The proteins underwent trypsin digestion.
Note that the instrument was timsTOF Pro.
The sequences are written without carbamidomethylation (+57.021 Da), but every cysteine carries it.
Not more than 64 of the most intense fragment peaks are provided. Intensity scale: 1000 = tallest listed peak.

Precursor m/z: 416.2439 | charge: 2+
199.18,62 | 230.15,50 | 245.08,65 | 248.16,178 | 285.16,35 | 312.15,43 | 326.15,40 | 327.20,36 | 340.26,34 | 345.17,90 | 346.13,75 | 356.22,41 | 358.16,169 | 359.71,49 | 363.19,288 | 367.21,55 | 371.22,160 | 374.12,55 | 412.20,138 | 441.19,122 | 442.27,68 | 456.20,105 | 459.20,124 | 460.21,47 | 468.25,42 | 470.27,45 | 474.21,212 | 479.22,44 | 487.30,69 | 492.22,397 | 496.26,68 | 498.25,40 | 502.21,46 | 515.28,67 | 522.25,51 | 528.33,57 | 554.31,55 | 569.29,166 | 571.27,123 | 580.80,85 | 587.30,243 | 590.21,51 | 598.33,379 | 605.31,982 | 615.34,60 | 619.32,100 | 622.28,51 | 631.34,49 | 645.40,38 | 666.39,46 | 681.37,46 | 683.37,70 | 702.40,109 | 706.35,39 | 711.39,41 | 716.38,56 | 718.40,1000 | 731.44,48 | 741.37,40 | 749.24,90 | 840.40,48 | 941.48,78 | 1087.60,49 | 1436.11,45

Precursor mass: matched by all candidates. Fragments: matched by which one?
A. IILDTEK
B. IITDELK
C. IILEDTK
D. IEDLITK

C: IILEDTK. The b and y ions that match come to 4 for A, 2 for B, 6 for C and 3 for D.

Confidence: very high, 99%
What each peak is:
y2 +TK	248.16
y3 +D	363.19
y4 +E	492.22
y5 +L	605.31
y6 +I	718.40
b3 +IIL	340.26
y2-H2O	230.15
y3-H2O	345.17
y4-H2O	474.21
y5-H2O	587.30
int(ILE)	356.22